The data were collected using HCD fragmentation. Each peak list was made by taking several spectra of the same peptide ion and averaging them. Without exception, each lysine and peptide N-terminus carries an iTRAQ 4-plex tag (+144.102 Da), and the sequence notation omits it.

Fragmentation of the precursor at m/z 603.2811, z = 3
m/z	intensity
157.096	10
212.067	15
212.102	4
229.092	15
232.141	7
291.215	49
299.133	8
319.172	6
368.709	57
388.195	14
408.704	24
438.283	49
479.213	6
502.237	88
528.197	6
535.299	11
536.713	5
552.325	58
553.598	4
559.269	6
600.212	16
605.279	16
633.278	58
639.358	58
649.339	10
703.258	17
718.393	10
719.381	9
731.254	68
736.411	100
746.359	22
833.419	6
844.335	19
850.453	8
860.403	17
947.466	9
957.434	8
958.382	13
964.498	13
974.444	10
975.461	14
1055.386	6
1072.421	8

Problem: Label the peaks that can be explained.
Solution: y5 at 736.411 | b4-98 at 502.237 | b5 at 731.254 | b5-98 at 633.278 | y3 at 552.325 | y4 at 639.358 | y5^2 at 368.709 | y1 at 291.215 | y2 at 438.283 | b6-98 at 746.359 | b6 at 844.335 | b7-98 at 860.403 | a5 at 703.258 | b4 at 600.212 | int(NN) at 229.092 | b3-98 at 388.195 | b7 at 958.382 | y7 at 964.498 | y3-17 at 535.299 | y5-18 at 718.393 | b8-98 at 974.444 | y7-17 at 947.466 | y5-17 at 719.381 | y6 at 850.453 | b8 at 1072.421 | int(NPS) at 299.133 | b1 at 232.141 | b2 at 319.172 | y6-17 at 833.419 | int(NP) at 212.102

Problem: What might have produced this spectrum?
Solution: SSS[+79.9663]NMINNPSNFK - 85%; SS[+79.9663]SNMINNPSNFK - 10%
The site of the modification is ambiguous.

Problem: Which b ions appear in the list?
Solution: b1, b2, b4, b5, b6, b7 and b8.

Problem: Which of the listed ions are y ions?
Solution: y1, y2, y3, y4, y5, y6 and y7.

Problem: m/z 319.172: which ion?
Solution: Ion b2 is the peak at m/z 319.172: the first 2 residues (SS), charge 1+.